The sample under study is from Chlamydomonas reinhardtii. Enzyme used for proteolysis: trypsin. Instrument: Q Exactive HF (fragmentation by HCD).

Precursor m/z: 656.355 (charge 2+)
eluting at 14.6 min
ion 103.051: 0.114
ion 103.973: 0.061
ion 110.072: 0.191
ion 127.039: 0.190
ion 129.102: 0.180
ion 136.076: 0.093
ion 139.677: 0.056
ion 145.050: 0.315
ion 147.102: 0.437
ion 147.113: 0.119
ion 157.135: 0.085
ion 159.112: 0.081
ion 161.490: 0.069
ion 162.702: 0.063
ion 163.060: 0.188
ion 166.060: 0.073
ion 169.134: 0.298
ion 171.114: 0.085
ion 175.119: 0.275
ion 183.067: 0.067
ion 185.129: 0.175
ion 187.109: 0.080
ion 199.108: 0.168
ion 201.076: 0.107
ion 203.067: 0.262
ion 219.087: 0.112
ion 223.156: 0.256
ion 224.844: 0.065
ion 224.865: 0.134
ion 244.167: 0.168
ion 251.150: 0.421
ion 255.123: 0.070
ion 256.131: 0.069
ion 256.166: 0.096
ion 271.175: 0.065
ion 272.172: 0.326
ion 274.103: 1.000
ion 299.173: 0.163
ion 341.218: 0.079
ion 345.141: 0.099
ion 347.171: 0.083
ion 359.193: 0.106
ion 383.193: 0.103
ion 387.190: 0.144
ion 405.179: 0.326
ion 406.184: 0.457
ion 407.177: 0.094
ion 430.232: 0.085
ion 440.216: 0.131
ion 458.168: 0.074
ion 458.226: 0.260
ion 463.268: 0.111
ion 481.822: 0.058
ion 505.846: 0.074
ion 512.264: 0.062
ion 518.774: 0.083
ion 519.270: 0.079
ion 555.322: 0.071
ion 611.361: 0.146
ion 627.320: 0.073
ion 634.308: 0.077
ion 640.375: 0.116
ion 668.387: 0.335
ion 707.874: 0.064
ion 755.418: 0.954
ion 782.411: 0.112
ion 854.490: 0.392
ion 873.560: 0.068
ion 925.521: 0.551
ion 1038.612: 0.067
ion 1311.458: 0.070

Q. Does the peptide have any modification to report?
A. No, none.

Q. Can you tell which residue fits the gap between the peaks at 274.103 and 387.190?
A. Spacing 113.087 -> leucine or isoleucine (L/I), residue mass 113.084.

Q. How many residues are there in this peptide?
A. The peptide is 13 residues long.

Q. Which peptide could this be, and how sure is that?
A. SDALAVSGPNRPK 99%

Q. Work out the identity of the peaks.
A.
y1-H2O: 129.102
y1: 147.113
b2: 203.067
y2: 244.167
ALA internal: 256.166
b3: 274.103
a4: 359.193
b4: 387.190
a5: 430.232
b5-H2O: 440.216
b5: 458.226
y9++: 463.268
y11++: 555.322
y5: 611.361
y6: 668.387
y7: 755.418
y8: 854.490
y9: 925.521
y10: 1038.612

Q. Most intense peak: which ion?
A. m/z 274.103, ion b3, the first 3 residues (SDA), charge 1+.

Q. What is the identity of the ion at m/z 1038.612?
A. The peak at m/z 1038.612 comes from y10, that is, the last 10 residues (LAVSGPNRPK), charge 1+.

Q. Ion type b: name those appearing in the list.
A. b2, b3, b4 and b5.